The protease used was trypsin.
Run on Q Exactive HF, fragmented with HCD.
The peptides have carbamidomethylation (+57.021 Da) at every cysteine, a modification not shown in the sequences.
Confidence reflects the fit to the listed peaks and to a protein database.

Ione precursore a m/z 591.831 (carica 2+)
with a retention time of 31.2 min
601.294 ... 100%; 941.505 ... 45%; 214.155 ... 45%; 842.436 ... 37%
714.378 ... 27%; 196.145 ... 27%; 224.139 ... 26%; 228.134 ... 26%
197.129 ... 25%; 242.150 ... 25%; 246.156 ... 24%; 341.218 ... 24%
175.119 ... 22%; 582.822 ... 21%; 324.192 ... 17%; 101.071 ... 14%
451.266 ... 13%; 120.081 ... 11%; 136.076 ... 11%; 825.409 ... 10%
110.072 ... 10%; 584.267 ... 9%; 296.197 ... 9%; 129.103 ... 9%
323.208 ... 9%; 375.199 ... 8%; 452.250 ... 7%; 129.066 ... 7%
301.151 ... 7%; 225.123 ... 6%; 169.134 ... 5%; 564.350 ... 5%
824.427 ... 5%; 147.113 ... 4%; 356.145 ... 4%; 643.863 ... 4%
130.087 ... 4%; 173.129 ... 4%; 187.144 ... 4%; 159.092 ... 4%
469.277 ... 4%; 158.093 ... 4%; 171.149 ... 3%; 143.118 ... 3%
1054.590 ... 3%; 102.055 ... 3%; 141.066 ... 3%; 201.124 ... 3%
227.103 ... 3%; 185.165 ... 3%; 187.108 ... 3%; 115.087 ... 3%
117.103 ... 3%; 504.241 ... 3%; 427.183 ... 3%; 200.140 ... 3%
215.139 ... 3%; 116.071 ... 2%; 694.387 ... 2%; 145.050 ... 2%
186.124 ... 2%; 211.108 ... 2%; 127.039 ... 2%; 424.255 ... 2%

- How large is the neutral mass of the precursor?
  1181.647 Da. Working: subtract the proton mass 1.00728 from the m/z, then multiply by 2.

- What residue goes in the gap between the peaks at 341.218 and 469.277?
  gap=128.059; residue=glutamine (Q); residue mass=128.059

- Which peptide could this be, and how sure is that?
  QLVQIPEQ(deam)AR
P(correct): 99%

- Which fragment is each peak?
  * 101.07 = a1
* 102.06 = E immonium
* 158.09 = y1-NH3
* 175.12 = y1
* 200.14 = VQ-CO internal
* 214.16 = a2
* 224.14 = b2-H2O
* 225.12 = b2-NH3
* 227.10 = PE internal
* 228.13 = VQ internal
* 242.15 = b2
* 246.16 = y2
* 301.15 = y5++
* 323.21 = b3-H2O
* 324.19 = b3-NH3
* 341.22 = b3
* 356.15 = PEQ(deam) internal
* 375.20 = y3
* 427.18 = PEQ(deam)A internal
* 451.27 = b4-H2O
* 452.25 = b4-NH3
* 469.28 = b4
* 504.24 = y4
* 564.35 = b5-H2O
* 582.82 = precursor-H2O++
* 584.27 = y5-NH3
* 601.29 = y5
* 714.38 = y6
* 824.43 = y7-H2O
* 825.41 = y7-NH3
* 842.44 = y7
* 941.51 = y8
* 1054.59 = y9

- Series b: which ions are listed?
  b2, b3 and b4.

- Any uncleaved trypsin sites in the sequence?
  The peptide contains none.

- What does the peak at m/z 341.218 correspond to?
  What appears at m/z 341.218 is b3, namely the first 3 residues (QLV), charge 1+.